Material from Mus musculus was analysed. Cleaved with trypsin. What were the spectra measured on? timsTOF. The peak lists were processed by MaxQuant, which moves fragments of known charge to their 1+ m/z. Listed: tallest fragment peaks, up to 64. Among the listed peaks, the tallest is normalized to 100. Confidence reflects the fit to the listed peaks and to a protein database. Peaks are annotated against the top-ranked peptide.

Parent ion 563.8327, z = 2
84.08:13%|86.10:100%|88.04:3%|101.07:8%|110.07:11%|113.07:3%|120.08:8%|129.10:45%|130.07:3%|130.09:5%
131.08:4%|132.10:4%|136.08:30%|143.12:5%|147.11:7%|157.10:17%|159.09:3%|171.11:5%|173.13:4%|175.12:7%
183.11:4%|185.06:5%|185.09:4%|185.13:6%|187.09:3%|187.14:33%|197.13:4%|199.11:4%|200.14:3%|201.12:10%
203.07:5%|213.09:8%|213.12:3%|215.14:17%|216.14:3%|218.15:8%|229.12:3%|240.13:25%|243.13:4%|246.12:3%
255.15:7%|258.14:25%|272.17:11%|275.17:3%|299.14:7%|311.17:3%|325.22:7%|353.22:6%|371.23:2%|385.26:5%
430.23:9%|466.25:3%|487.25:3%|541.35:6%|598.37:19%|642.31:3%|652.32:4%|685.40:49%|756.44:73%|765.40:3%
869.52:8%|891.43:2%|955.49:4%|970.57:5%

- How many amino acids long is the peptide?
  It contains 12 residues.

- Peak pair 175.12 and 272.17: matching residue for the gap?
  The distance between the peaks is 97.05, which fits the residue mass of proline (P), 97.05.

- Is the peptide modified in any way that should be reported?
  Nope.

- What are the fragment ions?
  175.12 (y1 +R); 272.17 (y2 +P); 385.26 (y3 +L); 541.35 (y5 +GV); 598.37 (y6 +G); 685.40 (y7 +S); 756.44 (y8 +A); 869.52 (y9 +I); 970.57 (y10 +T); 157.10 (b2 +GV); 258.14 (b3 +T); 371.23 (b4 +I); 255.15 (y2-NH3); 240.13 (b3-H2O); 353.22 (b4-H2O); 129.10 (a2); 173.13 (int(VT-CO)); 183.11 (int(VT-H2O)); 185.13 (int(IA)); 187.14 (int(TI-CO)); 197.13 (int(TI-H2O)); 201.12 (int(VT)); 215.14 (int(TI)); 86.10 (immonium L/I)

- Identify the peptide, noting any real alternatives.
  GVTIASGGVLPR (prob. 99%)

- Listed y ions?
  y1, y2, y3, y5, y6, y7, y8, y9 and y10.